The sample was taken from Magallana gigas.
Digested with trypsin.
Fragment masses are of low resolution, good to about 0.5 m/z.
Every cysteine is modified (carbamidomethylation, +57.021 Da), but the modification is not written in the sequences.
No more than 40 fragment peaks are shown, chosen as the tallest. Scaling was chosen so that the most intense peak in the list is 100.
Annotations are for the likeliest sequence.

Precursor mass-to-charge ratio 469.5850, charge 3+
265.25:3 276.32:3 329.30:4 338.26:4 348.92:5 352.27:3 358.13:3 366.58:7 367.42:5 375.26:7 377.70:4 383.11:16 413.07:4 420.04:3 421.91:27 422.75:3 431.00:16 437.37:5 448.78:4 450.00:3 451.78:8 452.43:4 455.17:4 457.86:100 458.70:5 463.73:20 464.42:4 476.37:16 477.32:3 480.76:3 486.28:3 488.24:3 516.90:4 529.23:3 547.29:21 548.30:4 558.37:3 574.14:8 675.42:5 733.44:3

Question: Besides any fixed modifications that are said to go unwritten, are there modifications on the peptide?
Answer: The answer is no.

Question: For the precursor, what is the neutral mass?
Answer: Mass (neutral) 1405.733 Da, computed as (m/z − 1.00728) × 3.

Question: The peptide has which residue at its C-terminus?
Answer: The residue is arginine (R).

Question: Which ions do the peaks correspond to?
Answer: {"375.26": "y3 +VTR", "476.37": "y4 +T", "547.29": "y5 +A", "675.42": "y6 +Q", "338.26": "y6^2+", "431.00": "b8^2+", "516.90": "b10^2+ +AT", "421.91": "b8-18^2+", "352.27": "a3", "463.73": "p-18^3+", "477.32": "y4 13C", "548.30": "y5 13C"}

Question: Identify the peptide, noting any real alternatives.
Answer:
#1 LEHGPPTQATVTR - 99%

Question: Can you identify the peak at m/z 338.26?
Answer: That peak, m/z 338.26, is y6^2+: the last 6 residues (QATVTR), charge 2+.